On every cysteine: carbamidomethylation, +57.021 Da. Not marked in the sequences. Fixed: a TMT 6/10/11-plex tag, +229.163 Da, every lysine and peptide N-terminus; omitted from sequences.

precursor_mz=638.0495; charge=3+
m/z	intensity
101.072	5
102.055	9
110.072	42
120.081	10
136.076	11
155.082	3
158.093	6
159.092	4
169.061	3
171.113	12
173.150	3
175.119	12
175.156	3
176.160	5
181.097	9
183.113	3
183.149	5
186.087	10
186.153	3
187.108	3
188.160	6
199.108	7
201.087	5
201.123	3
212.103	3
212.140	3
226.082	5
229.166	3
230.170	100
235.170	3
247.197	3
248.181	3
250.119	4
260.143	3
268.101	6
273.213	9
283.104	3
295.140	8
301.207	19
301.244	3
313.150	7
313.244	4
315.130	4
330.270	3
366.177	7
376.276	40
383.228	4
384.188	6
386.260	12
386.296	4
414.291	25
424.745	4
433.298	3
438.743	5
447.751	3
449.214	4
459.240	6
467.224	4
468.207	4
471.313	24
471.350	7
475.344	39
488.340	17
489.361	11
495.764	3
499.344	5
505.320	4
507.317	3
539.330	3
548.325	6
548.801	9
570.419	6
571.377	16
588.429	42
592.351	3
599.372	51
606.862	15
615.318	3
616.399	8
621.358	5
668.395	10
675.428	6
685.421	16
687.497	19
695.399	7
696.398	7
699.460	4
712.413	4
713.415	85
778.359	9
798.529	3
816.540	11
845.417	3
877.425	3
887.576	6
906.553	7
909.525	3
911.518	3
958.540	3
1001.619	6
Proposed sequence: ALGQNPTNAEVLKV
Probability: 99%
Chemical formula: C79[13C]8H148N20[15N]2O25; Theoretical neutral mass: 1911.1195 Da; Mass error: +3.7 ppm; Intensity explained: 54%; Bond coverage: 11 of 13; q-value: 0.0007; Measured neutral mass: 1911.127 Da; Cleavage: one end was not made by the enzyme; Residues whose order the peaks leave open: P6-T7, K13-V14
Marked peaks: 475.344 y2 | 588.429 y3 | 687.497 y4 | 816.540 y5 | 887.576 y6 | 1001.619 y7 | 301.207 b1 | 414.291 b2 | 471.313 b3 | 599.372 b4 | 713.415 b5 | 911.518 b7 | 570.419 y3-H2O | 798.529 y5-H2O | 712.413 y11-H2O++ | 695.399 b5-H2O | 273.213 a1 | 386.296 a2 | 571.377 a4 | 685.421 a5 | 295.140 internal NPT-H2O | 313.150 internal NPT | 315.130 internal NAE | 384.188 internal PTNA | 699.460 internal EVLK | 101.072 Q immonium | 102.055 E immonium | 230.170 cleaved tag

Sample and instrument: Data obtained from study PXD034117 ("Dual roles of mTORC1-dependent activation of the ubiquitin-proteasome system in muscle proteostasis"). The sample material stems from Mus musculus. Experimental condition: material: skeletal muscle. The digestion used trypsin. Instrument used: Q Exactive HF.